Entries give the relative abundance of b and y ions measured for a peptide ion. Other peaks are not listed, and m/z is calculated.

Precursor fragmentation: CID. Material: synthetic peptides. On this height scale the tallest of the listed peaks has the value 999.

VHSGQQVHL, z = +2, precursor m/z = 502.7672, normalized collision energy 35
191.098[1] [b4^2]
237.135[597] [b2]
255.127[4] [b5^2]
269.161[145] [y2]
319.156[1] [b6^2]
324.167[82] [b3]
341.188[1] [y6^2]
368.229[22] [y3]
381.188[8] [b4]
437.220[473] [b8^2]
453.233[462] [y8^2]
496.288[14] [y4]
509.247[7] [b5]
624.346[11] [y5]
637.305[62] [b6]
681.368[166] [y6]
736.374[151] [b7]
768.400[999] [y7]
873.433[4] [b8]
905.459[2] [y8]

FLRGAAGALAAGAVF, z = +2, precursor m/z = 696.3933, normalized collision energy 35
261.160[3] [b2]
265.155[66] [y2]
336.192[3] [y3]
337.193[1] [b7^2]
393.213[22] [y4]
417.261[41] [b3]
429.253[5] [b9^2]
464.250[44] [y5]
474.282[5] [b4]
500.290[45] [b11^2]
528.801[428] [b12^2]
535.287[61] [y6]
545.319[46] [b5]
564.320[999] [b13^2]
566.317[9] [y13^2]
613.854[949] [b14^2]
616.357[53] [b6]
622.859[5] [y14^2]
648.372[38] [y7]
673.378[25] [b7]
719.409[6] [y8]
744.415[70] [b8]
776.430[11] [y9]
847.467[18] [y10]
857.499[120] [b9]
918.504[1] [y11]
928.536[172] [b10]
975.526[12] [y12]
999.573[137] [b11]
1056.595[46] [b12]
1127.632[239] [b13]
1131.627[10] [y13]
1226.700[8] [b14]
1244.711[1] [y14]

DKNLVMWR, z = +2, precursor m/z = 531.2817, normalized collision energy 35
175.119[493] [y1]
236.132[21] [b4^2]
244.129[214] [b2]
285.666[18] [b5^2]
296.157[23] [y4^2]
351.186[49] [b6^2]
358.172[138] [b3]
361.198[92] [y2]
409.721[116] [y6^2]
444.226[165] [b7^2]
471.256[262] [b4]
473.768[999] [y7^2]
492.239[670] [y3]
570.325[177] [b5]
591.307[540] [y4]
701.365[65] [b6]
704.391[359] [y5]
818.434[825] [y6]
887.444[127] [b7]
946.529[7] [y7]

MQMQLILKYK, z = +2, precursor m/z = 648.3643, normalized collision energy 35
260.106[435] [b2]
310.176[238] [y2]
389.265[120] [y6^2]
391.147[77] [b3]
438.271[288] [y3]
518.815[378] [y8^2]
519.205[210] [b4]
551.355[438] [y4]
575.312[172] [b9^2]
582.844[488] [y9^2]
632.289[842] [b5]
664.439[391] [y5]
745.374[253] [b6]
777.523[347] [y6]
858.458[178] [b7]
905.582[450] [y7]
986.553[91] [b8]
1036.622[999] [y8]
1149.616[316] [b9]
1164.681[22] [y9]

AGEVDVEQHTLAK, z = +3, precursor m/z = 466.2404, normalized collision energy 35
129.066[1] [b2]
147.113[5] [y1]
218.150[6] [y2]
258.108[134] [b3]
285.174[5] [y5^2]
331.234[6] [y3]
349.203[31] [y6^2]
357.177[73] [b4]
413.725[133] [y7^2]
432.282[15] [y4]
463.259[3] [y8^2]
472.204[8] [b5]
483.220[2] [b9^2]
520.772[749] [y9^2]
533.744[1] [b10^2]
569.341[18] [y5]
570.306[999] [y10^2]
571.272[103] [b6]
590.286[8] [b11^2]
625.804[194] [b12^2]
634.828[881] [y11^2]
663.338[767] [y12^2]
697.399[24] [y6]
700.315[10] [b7]
826.442[12] [y7]
828.373[1] [b8]
925.510[2] [y8]
965.432[1] [b9]
1040.537[1] [y9]
1139.605[1] [y10]

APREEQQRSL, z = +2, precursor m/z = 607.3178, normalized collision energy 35
219.134[54] [y2]
325.198[110] [b3]
356.175[50] [b6^2]
375.235[97] [y3]
380.701[2] [y6^2]
420.204[65] [b7^2]
445.222[5] [y7^2]
454.241[261] [b4]
498.254[999] [b8^2]
503.294[171] [y4]
523.273[553] [y8^2]
541.771[712] [b9^2]
571.799[159] [y9^2]
583.283[655] [b5]
631.352[579] [y5]
711.342[250] [b6]
760.395[246] [y6]
839.401[204] [b7]
889.437[406] [y7]

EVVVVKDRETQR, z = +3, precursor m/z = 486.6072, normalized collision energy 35
175.119[10] [y1]
229.118[60] [b2]
267.138[1] [y4^2]
303.178[3] [y2]
328.187[26] [b3]
345.188[221] [y5^2]
385.226[2] [b7^2]
402.702[96] [y6^2]
404.225[18] [y3]
427.255[13] [b4]
463.277[13] [b8^2]
466.749[394] [y7^2]
516.283[869] [y8^2]
526.324[6] [b5]
527.798[6] [b9^2]
533.268[15] [y4]
565.817[526] [y9^2]
578.322[2] [b10^2]
615.352[999] [y10^2]
642.351[18] [b11^2]
654.419[4] [b6]
664.886[14] [y11^2]
689.369[7] [y5]
769.445[8] [b7]
804.396[1] [y6]

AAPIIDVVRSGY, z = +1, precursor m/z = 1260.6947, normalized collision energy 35
353.218[2] [b4]
466.302[14] [b5]
482.236[35] [y4]
581.304[64] [y5]
581.329[64] [b6]
680.373[999] [y6]
680.398[999] [b7]
779.466[46] [b8]
795.400[64] [y7]
908.484[40] [y8]
935.567[250] [b9]
1021.568[17] [y9]
1022.599[71] [b10]
1079.621[287] [b11]
1118.620[255] [y10]
1189.658[34] [y11]

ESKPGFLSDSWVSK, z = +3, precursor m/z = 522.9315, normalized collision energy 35
147.113[1] [y1]
167.110[1] [y3^2]
173.092[6] [b3^2]
217.082[8] [b2]
234.145[160] [y2]
260.150[16] [y4^2]
303.666[24] [y5^2]
323.663[8] [b6^2]
333.213[79] [y3]
345.177[1] [b3]
361.179[70] [y6^2]
380.205[35] [b7^2]
404.695[728] [y7^2]
423.721[13] [b8^2]
442.230[4] [b4]
461.237[373] [y8^2]
481.235[37] [b9^2]
499.251[12] [b5]
519.293[6] [y4]
524.751[1] [b10^2]
534.772[7] [y9^2]
606.325[267] [y5]
611.809[32] [y11^2]
646.320[13] [b6]
667.325[19] [b12^2]
675.856[48] [y12^2]
710.841[19] [b13^2]
721.352[439] [y6]
759.404[18] [b7]
808.384[999] [y7]
846.436[3] [b8]
921.468[26] [y8]

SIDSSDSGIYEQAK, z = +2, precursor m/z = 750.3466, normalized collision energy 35
218.150[12] [y2]
316.150[89] [b3]
346.208[105] [y3]
403.182[52] [b4]
404.714[4] [y7^2]
448.230[1] [y8^2]
475.251[279] [y4]
490.214[38] [b5]
549.259[34] [y10^2]
592.775[18] [y11^2]
605.241[113] [b6]
638.314[999] [y5]
650.289[361] [y12^2]
692.273[126] [b7]
706.831[16] [y13^2]
808.420[377] [y7]
862.379[290] [b9]
895.452[329] [y8]
1010.479[341] [y9]
1025.442[143] [b10]
1097.511[247] [y10]
1154.485[106] [b11]
1184.543[224] [y11]
1282.543[111] [b12]
1299.570[446] [y12]
1353.580[96] [b13]

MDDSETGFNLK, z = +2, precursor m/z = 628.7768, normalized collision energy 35
247.075[160] [b2]
260.197[76] [y2]
340.192[13] [y6^2]
362.102[156] [b3]
374.240[253] [y3]
448.230[13] [y8^2]
449.134[110] [b4]
505.743[20] [y9^2]
521.308[199] [y4]
563.257[20] [y10^2]
578.176[779] [b5]
578.330[779] [y5]
679.224[999] [b6]
679.377[999] [y6]
736.245[50] [b7]
808.420[320] [y7]
883.314[119] [b8]
895.452[332] [y8]
997.357[64] [b9]
1010.479[636] [y9]
1110.441[120] [b10]
1125.506[301] [y10]